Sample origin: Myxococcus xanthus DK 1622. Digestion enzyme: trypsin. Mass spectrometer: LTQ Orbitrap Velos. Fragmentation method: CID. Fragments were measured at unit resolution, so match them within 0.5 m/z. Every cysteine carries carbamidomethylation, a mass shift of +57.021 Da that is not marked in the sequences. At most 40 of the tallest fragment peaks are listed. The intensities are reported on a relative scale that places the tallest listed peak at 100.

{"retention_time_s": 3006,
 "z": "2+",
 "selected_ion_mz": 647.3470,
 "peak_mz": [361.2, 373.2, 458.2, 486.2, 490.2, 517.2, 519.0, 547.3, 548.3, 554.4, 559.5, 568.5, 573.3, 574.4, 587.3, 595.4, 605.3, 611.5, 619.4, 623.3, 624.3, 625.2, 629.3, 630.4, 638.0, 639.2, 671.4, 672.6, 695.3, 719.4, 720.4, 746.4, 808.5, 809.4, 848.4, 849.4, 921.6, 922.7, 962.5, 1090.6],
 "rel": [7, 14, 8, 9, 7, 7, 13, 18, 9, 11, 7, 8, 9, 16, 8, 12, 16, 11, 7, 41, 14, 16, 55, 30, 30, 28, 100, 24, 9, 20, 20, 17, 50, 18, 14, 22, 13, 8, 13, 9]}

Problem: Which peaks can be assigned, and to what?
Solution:
b4	373.2
a5	458.2
b5	486.2
y5	517.2
y10 2+	519.0
y11-H2O 2+	559.5
y11 2+	568.5
y6	574.4
b6-H2O	605.3
b6	623.3
b6 M+1	624.3
precursor-H2O 2+	638.0
y7	671.4
y7 M+1	672.6
y8	808.5
y8 M+1	809.4
b9	848.4
y9	921.6
y9 M+1	922.7

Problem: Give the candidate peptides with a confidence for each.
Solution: TGVDIHPGATIGR
Reliability: 99%

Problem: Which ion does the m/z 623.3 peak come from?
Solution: At m/z 623.3 the ion is b6, which denotes the first 6 residues (TGVDIH), charge 1+.

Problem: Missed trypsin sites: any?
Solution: No missed sites.

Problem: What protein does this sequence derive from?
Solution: Serine O-acetyltransferase (MXAN_1572, Q1DBZ9), residues 158 to 170.